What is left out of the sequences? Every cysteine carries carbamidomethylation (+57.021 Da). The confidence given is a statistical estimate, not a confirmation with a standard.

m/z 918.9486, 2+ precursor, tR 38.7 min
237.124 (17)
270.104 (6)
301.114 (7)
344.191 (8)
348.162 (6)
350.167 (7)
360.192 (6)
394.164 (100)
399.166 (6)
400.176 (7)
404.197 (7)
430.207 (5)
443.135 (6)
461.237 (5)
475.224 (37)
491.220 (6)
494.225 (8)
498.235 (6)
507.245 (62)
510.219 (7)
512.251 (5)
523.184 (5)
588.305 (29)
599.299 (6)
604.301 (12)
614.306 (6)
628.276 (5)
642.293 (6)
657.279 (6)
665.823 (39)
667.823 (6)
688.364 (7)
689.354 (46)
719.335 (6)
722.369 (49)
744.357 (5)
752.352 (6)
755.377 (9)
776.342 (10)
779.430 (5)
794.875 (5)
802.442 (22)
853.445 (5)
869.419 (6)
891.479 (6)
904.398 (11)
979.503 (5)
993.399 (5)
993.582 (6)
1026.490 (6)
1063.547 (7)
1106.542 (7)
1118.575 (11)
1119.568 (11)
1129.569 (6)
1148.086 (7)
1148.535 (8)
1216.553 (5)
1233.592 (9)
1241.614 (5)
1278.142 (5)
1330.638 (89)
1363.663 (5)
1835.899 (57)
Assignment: TYELPDGQMITIGNER
Posterior probability: 0.99
Theoretical neutral mass: 1835.8724 Da | Error: +5.6 ppm | Backbone bonds with an ion: 10 of 15 | Protein: Actin (P53498) | Protein's organism: Chlamydomonas reinhardtii | Precursor neutral mass: 1835.883 Da | Order not fixed by the main ion series: T1-E3, G13-R16
Fragment ions:
237.124 (17) [a2+]
270.104 (6) [unassigned]
301.114 (7) [int. DGQ]
344.191 (8) [unassigned]
348.162 (6) [unassigned]
350.167 (7) [unassigned]
360.192 (6) [unassigned]
394.164 (100) [b3+]
399.166 (6) [unassigned]
400.176 (7) [unassigned]
404.197 (7) [unassigned]
430.207 (5) [unassigned]
443.135 (6) [unassigned]
461.237 (5) [unassigned]
475.224 (37) [y4+]
491.220 (6) [unassigned]
494.225 (8) [unassigned]
498.235 (6) [unassigned]
507.245 (62) [b4+]
510.219 (7) [unassigned]
512.251 (5) [unassigned]
523.184 (5) [unassigned]
588.305 (29) [y5+]
599.299 (6) [unassigned]
604.301 (12) [b5+]
614.306 (6) [unassigned]
628.276 (5) [unassigned]
642.293 (6) [int. PDGQMI]
657.279 (6) [unassigned]
665.823 (39) [y12++]
667.823 (6) [unassigned]
688.364 (7) [unassigned]
689.354 (46) [y6+]
719.335 (6) [b6+]
722.369 (49) [y13++]
744.357 (5) [unassigned]
752.352 (6) [unassigned]
755.377 (9) [unassigned]
776.342 (10) [b7+]
779.430 (5) [unassigned]
794.875 (5) [unassigned]
802.442 (22) [y7+]
853.445 (5) [unassigned]
869.419 (6) [unassigned]
891.479 (6) [unassigned]
904.398 (11) [b8+]
979.503 (5) [unassigned]
993.399 (5) [unassigned]
993.582 (6) [unassigned]
1026.490 (6) [unassigned]
1063.547 (7) [unassigned]
1106.542 (7) [unassigned]
1118.575 (11) [y10+]
1119.568 (11) [unassigned]
1129.569 (6) [unassigned]
1148.086 (7) [unassigned]
1148.535 (8) [b10+]
1216.553 (5) [y11-NH3+]
1233.592 (9) [y11+]
1241.614 (5) [unassigned]
1278.142 (5) [unassigned]
1330.638 (89) [y12+]
1363.663 (5) [unassigned]
1835.899 (57) [unassigned]

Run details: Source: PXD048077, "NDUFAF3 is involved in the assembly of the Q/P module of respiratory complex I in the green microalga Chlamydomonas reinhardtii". organism=Chlamydomonas reinhardtii. Experimental condition: material: purified mitochondria; extract: immunoprecipitation eluate. Digestion protease: trypsin. The mass spectrometer used for acquisition was Q Exactive.